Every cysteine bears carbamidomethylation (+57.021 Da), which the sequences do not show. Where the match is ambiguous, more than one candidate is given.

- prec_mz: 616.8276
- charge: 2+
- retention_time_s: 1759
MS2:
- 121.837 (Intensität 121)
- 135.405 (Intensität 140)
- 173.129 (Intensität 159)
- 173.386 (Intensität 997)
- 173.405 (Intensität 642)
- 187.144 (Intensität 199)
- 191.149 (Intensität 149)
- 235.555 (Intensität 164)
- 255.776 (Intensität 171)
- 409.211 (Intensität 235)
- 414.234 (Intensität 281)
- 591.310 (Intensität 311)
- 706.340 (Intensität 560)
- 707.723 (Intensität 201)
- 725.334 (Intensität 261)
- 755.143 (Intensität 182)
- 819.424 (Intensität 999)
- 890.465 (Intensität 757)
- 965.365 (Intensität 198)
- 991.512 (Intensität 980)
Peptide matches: {"GAITALDTVESR": "highly likely, 90%"}
Formula: C51H89N15O20
Mass error: -0.1 ppm
Share of listed intensity explained: 50%
Bonds covered: 5 of 11
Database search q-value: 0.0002
Protein match: NAD-dependent malic enzyme (FEAC_08740, A0A0D8FVY8)
Residues: 34-45
Protein's organism: Ferrimicrobium acidiphilum
Measured neutral mass: 1231.641 Da
Cleavage: one end was not made by the enzyme
Labelled peaks: 414.234 (b5) | 591.310 (y5) | 706.340 (y6) | 819.424 (y7) | 890.465 (y8) | 991.512 (y9)

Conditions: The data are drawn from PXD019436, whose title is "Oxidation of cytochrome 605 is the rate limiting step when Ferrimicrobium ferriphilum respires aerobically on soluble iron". The sample material stems from Ferrimicrobium acidiphilum DSM 19497. Sample conditions: run type: fraction series; strain: DSM 19497; material: cells; fraction: basic reverse phase fraction 05. The proteins had been digested by trypsin. Acquisition: HCD on Orbitrap Fusion.